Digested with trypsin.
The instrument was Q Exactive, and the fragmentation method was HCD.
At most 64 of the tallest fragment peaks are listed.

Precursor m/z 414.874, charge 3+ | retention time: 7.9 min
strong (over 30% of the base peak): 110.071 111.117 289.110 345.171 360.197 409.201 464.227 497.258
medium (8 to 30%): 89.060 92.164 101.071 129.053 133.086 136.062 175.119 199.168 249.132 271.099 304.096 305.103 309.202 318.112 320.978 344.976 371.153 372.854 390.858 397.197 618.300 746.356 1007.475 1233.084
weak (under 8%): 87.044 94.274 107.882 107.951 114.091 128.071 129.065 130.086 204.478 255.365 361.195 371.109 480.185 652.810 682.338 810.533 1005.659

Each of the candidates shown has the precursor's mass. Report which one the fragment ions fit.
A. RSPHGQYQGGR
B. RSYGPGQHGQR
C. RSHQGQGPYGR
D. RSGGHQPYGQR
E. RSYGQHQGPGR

Answer: B

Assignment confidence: high
Fragment annotation:
101.071 Imm-Q
110.071 Imm-H
175.119 y1
249.132 y4^2
360.197 y3
409.201 precursor-NH3^3
464.227 b4
497.258 y4
618.300 b6
682.338 y6
746.356 b7